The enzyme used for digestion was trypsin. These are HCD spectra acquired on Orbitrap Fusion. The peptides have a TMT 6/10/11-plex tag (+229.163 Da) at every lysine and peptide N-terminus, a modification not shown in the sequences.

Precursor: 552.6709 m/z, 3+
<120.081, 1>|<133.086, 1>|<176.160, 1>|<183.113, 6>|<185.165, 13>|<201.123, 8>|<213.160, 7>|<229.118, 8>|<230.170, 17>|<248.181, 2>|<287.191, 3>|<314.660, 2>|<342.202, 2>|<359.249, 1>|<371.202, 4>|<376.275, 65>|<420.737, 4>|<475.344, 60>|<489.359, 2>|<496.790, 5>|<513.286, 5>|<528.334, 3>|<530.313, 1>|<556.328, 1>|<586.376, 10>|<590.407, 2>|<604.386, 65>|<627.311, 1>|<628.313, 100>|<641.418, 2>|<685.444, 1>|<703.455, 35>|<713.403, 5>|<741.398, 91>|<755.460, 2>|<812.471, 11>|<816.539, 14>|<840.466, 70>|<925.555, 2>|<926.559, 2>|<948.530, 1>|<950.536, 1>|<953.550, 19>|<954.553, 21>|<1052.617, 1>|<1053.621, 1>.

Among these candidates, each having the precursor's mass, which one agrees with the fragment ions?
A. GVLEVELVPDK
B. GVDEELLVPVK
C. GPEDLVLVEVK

C
Matched ions (b and y): 2 for A, 3 for B and 12 for C.

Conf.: 99%
Assigned peaks:
y1 376.275
y2 475.344
y3 604.386
y4 703.455
y5 816.539
b1 287.191
b3 513.286
b4 628.313
b5 741.398
b6 840.466
b7 953.550
b8 1052.617
y1-NH3 359.249
y3-H2O 586.376
y4-H2O 685.444
a5 713.403
a6 812.471
a7 925.555
int LV-CO 185.165
int DL-CO 201.123
int LV 213.160
int DL 229.118
int LVE 342.202
intact tag 230.170
a7 isotope 926.559
b7 isotope 954.553
b8 isotope 1053.621